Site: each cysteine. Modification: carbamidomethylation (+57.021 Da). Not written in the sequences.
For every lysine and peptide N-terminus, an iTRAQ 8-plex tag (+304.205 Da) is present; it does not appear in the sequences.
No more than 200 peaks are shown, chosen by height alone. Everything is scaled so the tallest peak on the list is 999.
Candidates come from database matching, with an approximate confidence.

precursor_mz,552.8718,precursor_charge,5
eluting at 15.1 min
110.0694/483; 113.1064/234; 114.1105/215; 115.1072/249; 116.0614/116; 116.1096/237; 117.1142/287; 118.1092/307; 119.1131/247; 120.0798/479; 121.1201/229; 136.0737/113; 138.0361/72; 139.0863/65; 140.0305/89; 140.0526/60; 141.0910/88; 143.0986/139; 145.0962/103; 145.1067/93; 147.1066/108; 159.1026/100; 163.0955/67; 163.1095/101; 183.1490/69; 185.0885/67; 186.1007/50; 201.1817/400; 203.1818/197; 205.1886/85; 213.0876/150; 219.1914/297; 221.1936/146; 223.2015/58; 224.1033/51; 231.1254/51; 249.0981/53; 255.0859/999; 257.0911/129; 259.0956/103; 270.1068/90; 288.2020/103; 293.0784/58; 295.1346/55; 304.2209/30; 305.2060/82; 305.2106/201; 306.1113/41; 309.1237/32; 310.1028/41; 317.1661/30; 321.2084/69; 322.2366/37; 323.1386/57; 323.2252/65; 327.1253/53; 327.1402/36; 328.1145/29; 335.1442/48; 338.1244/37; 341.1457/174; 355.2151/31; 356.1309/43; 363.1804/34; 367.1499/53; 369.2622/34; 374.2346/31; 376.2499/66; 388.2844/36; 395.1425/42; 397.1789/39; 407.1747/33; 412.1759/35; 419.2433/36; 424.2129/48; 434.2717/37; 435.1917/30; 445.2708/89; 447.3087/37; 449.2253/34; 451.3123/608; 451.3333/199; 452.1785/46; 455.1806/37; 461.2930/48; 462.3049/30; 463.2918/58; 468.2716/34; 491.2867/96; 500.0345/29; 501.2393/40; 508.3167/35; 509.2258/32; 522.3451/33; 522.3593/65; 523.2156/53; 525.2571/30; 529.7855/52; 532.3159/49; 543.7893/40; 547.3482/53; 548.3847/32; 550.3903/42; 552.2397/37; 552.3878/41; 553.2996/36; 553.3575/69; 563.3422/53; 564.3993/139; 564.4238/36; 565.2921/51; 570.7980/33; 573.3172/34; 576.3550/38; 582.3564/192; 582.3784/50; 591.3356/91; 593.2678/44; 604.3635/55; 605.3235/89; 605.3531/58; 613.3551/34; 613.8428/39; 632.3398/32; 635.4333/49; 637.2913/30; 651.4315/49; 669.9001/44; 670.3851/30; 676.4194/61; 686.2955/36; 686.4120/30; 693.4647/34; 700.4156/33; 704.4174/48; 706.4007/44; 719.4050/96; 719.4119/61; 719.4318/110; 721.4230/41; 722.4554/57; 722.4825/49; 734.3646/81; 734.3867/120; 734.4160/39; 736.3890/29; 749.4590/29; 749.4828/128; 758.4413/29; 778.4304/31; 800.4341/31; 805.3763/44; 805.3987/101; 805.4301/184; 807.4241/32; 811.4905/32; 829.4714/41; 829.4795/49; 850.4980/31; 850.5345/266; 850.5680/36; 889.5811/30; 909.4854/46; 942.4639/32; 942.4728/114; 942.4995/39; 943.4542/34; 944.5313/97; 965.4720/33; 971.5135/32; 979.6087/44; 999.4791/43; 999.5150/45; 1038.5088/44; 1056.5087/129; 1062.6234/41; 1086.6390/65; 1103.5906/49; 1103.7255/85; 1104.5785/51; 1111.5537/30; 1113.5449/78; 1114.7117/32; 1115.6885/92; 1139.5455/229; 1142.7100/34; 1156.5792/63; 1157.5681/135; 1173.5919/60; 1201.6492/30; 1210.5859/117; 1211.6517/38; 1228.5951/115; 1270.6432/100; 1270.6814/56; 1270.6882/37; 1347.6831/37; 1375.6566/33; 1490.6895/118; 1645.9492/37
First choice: WNEAHGGTAFDPDNPQHMK
Match probability: 99%
Molecular formula: C107[13C]14H178N34[15N]2O36S
Error: -4.0 ppm
Matched intensity: 33%
Backbone bonds with an ion: 17 of 18
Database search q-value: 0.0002
Neutral mass: 2759.323 Da
Order taken from the database: P15-Q16
Annotation: {"451.3123": "y1", "582.3564": "y2", "719.4119": "y3", "944.5313": "y5", "529.7855": "y6++", "1173.5919": "y7", "1270.6432": "y8", "424.2129": "y8+++", "491.2867": "b1", "605.3235": "b2", "734.3867": "b3", "805.3987": "b4", "942.4728": "b5", "999.4791": "b6", "1056.5087": "b7", "1157.5681": "b8", "1228.5951": "b9", "1375.6566": "b10", "1490.6895": "b11", "1156.5792": "y7-NH3", "1038.5088": "b7-H2O", "1139.5455": "b8-H2O", "1210.5859": "b9-H2O", "463.2918": "a1", "327.1253": "internal PDN", "328.1145": "internal DPD", "552.2397": "internal PDNPQ", "110.0694": "immonium H", "305.2106": "cleaved tag", "113.1064": "reporter ion", "114.1105": "reporter ion", "115.1072": "reporter ion", "116.1096": "reporter ion", "117.1142": "reporter ion", "118.1092": "reporter ion", "119.1131": "reporter ion", "121.1201": "reporter ion"}

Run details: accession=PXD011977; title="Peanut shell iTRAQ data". The analysed material came from Arachis hypogaea. Sample conditions: run type: fraction series; material: shell; extract: high-pH reversed-phase peptide fraction; itraq channels: mixed treatment conditions. Digestion of the proteins employed trypsin. Instrument for these spectra: TripleTOF 5600.